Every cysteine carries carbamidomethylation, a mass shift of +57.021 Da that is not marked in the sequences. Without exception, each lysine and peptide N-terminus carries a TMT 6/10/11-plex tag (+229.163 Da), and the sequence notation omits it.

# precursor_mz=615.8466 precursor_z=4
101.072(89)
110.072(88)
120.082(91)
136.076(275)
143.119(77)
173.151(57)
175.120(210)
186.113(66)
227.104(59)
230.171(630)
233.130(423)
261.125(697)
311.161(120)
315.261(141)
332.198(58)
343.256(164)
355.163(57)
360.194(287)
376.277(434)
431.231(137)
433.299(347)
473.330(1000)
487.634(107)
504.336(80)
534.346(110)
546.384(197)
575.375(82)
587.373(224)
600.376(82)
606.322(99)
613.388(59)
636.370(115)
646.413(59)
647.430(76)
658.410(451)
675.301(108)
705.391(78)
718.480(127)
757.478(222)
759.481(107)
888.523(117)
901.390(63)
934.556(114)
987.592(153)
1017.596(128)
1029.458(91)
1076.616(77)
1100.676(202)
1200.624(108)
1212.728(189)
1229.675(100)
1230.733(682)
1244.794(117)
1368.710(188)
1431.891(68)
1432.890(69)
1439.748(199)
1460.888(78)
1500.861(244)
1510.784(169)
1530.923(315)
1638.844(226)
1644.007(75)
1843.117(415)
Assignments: 101.072 imm Q; 136.076 imm Y; 230.171 whole tag; 376.277 y(1); 433.299 y(2); 473.330 a(3); 546.384 y(3); 1200.624 b(9); 1368.710 b(11); 1439.748 b(12); 1510.784 b(13); 1638.844 b(14)
Candidates:
1. TIGRDDQQGPAAAQYIIGK	0.90
Elemental formula: C102[13C]8H180N28[15N]2O33
Share of listed intensity explained: 32%
Protein match: ABC-type transporter, periplasmic component: HAAT family (livK1, Q0K8G3)
Protein positions: 142-160
Organism: Cupriavidus necator
Measured neutral mass: 2459.357 Da

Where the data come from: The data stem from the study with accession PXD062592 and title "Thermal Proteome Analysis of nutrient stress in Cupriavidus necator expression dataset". Biological source: Cupriavidus necator H16. Recorded for this sample: strain: H16; material: cells. Proteins were digested with trypsin. Spectra were acquired on Q Exactive. Processing: isotope clusters collapsed and converted to charge 1; other peaks left as measured.